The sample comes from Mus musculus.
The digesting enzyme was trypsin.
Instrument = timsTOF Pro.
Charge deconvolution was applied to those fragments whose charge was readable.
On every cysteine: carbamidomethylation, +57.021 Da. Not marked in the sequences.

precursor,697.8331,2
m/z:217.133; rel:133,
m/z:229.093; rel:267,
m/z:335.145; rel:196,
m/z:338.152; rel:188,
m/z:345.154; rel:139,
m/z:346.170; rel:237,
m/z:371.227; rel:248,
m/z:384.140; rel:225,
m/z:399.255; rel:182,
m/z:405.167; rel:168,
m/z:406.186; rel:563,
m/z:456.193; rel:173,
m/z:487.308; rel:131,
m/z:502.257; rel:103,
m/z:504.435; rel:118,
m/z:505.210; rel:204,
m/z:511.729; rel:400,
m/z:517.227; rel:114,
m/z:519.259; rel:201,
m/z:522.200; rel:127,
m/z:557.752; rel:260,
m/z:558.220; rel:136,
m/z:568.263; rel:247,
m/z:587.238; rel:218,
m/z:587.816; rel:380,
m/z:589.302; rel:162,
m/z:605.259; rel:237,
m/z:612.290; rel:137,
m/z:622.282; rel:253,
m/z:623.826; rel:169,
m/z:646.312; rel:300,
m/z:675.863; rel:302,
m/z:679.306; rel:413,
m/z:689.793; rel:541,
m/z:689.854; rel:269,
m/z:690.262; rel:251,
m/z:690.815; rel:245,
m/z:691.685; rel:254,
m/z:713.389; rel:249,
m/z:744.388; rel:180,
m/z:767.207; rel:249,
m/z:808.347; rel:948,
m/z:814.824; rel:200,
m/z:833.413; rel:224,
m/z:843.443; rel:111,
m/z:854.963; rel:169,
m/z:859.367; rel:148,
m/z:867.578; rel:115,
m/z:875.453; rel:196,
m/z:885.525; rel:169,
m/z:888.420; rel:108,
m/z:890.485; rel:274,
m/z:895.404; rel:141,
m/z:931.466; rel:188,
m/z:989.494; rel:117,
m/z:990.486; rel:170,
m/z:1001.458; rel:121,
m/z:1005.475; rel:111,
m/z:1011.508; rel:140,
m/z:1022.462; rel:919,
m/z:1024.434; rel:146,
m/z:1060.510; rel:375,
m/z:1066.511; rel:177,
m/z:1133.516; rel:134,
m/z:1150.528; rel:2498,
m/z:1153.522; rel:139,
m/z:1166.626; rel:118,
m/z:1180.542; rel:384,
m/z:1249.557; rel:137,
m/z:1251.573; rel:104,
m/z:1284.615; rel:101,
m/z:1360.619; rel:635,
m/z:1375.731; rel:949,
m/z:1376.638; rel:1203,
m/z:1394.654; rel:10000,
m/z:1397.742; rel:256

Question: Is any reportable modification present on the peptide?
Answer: Yes, the peptide carries hydroxyisobutyrylation on K4.

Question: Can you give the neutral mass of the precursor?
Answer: With 1.00728 as the proton mass, (m/z − 1.00728) × 2 = 1393.652 Da.

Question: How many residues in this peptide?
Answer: 10 residues.

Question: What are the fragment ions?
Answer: 335.145 (y2 +CR), 406.186 (y3 +A), 679.306 (y5 +CL), 808.347 (y6 +E), 1022.462 (y7 +K(hib)), 1150.528 (y8 +Q), 989.494 (b7), 1060.510 (b8 +A), 1133.516 (y8-NH3), 859.367 (b6-NH3), 217.133 (a2), 1394.654 (precursor)

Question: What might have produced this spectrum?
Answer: MIQK(hib)ECLACR (0.90)

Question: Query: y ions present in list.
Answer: y2, y3, y5, y6, y7 and y8.

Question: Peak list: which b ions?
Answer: b7 and b8.